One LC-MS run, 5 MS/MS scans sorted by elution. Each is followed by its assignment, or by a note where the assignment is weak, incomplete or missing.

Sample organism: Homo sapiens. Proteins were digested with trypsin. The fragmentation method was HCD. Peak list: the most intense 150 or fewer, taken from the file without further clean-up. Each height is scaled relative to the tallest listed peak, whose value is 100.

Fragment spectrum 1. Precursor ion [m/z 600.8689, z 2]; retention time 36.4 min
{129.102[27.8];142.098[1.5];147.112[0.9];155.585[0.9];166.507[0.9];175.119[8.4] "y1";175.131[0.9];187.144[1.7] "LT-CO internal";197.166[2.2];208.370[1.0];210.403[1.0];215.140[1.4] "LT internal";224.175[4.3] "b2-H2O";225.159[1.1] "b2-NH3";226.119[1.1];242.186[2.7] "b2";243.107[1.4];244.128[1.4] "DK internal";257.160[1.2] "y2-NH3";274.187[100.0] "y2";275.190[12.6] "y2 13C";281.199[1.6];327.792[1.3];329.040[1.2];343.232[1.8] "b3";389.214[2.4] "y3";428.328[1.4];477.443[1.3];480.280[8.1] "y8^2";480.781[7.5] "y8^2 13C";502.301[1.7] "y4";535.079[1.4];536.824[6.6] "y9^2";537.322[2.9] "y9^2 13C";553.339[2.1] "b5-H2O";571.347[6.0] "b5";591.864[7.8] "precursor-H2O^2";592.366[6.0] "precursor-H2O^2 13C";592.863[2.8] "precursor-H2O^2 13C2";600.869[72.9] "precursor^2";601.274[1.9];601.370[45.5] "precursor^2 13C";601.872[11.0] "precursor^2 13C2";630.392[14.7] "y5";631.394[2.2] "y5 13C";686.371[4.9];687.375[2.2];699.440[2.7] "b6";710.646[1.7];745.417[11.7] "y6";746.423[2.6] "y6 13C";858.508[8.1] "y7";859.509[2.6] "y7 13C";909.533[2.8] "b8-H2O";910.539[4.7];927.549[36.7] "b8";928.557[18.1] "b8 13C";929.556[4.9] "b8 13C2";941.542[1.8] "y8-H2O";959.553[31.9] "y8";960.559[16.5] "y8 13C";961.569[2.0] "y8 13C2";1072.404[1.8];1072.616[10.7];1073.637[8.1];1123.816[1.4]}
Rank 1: KLTLDKLDVR (confidence 0.99)
Protein: Phosphoglycerate kinase 2 (PGK2, P07205) | Measured neutral mass: 1199.723 Da | Stretches of unproven order: none

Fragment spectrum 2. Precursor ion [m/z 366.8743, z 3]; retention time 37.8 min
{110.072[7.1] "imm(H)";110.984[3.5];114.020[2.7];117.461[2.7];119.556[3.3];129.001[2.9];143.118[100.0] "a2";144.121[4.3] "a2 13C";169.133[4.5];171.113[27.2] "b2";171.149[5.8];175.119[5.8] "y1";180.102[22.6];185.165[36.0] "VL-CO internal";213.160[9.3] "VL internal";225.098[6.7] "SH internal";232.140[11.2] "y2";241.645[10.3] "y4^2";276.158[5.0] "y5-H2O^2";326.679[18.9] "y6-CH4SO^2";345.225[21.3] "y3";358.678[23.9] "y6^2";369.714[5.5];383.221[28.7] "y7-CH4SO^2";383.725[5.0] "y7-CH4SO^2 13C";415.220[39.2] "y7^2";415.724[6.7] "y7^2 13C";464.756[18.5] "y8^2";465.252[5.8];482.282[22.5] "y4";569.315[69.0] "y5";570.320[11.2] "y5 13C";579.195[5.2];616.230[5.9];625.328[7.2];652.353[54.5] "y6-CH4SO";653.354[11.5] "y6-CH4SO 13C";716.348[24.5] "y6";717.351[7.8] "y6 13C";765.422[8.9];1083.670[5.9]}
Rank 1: AVVLM(+15.99)SHLGR (confidence 0.99)
Protein: Phosphoglycerate kinase 2 (PGK2, P07205) | Measured neutral mass: 1097.601 Da | Stretches of unproven order: A1-V2

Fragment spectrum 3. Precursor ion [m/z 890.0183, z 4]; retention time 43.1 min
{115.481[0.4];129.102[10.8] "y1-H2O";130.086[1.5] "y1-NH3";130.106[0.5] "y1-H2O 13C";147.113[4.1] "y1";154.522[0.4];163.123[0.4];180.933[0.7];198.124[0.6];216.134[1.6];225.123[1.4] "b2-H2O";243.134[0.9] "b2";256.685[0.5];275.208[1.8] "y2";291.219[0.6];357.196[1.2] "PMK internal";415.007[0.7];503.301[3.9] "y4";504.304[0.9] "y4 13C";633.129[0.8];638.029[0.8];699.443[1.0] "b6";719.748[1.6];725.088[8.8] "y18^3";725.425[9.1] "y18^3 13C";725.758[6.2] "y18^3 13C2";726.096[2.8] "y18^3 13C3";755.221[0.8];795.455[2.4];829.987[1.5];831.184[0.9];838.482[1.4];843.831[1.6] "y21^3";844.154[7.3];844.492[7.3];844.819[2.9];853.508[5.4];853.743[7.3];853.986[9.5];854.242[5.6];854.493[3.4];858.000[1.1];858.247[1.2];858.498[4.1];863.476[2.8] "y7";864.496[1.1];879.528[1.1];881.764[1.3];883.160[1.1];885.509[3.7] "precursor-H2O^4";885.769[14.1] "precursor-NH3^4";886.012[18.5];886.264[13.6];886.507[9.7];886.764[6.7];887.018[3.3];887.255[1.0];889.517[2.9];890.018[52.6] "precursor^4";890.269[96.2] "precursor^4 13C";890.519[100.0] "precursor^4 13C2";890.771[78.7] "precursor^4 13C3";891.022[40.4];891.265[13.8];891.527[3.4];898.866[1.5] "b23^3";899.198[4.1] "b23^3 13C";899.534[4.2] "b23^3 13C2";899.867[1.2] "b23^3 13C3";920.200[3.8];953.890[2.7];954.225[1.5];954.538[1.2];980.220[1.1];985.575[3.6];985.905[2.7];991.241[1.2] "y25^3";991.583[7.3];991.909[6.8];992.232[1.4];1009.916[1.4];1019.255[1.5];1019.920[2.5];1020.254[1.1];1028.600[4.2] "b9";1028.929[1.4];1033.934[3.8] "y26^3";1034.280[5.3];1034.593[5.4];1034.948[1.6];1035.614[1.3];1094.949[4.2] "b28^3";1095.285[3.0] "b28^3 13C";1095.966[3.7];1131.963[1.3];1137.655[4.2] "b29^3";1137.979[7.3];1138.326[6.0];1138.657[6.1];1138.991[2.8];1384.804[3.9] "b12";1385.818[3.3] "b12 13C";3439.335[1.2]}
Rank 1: (+42.01)-SLSKKLTLDKLDVRGKRVIMRVDFNVPMKK (confidence 0.90)
Protein: Phosphoglycerate kinase 2 (PGK2, P07205) | Measured neutral mass: 3556.044 Da | Stretches of unproven order: S1-L2, S3-K4, T7-D9, K10-D12, V13-D23, F24-V26, P27-M28

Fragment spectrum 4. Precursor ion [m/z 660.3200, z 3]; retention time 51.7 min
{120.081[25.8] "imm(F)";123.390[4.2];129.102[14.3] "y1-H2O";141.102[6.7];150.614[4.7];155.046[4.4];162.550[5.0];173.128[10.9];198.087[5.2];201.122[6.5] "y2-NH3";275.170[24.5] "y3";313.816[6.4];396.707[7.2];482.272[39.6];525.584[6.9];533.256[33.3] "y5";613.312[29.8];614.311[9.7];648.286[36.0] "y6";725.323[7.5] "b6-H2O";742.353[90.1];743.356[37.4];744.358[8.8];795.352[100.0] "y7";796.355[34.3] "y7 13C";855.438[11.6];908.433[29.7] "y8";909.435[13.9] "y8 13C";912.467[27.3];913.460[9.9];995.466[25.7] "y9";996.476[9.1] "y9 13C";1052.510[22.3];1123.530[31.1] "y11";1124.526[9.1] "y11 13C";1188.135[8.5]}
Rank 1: (+42.01)-VLNNMEIGASLFDEEGAK (confidence 0.90)
Protein: Phosphoglycerate kinase 2 (PGK2, P07205) | Measured neutral mass: 1977.938 Da | Stretches of unproven order: V1-I7, G8-A9, G16-K18

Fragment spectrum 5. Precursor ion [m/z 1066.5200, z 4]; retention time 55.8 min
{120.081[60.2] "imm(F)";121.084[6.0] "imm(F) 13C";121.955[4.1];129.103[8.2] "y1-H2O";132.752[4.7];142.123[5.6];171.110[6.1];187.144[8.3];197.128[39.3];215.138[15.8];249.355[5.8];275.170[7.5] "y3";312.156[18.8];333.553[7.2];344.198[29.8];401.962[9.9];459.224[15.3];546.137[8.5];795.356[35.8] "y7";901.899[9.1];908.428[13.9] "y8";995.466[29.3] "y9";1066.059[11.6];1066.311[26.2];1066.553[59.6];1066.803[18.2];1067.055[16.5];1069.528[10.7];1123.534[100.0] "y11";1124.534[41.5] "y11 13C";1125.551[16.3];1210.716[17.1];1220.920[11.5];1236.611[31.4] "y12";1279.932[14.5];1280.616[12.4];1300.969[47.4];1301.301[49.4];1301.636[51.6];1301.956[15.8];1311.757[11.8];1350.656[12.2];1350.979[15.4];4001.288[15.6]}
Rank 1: NMLDKVNEMIIGGGMAYTFLKVLNNMEIGASLFDEEGAK (confidence 0.60)
Measured neutral mass: 4262.051 Da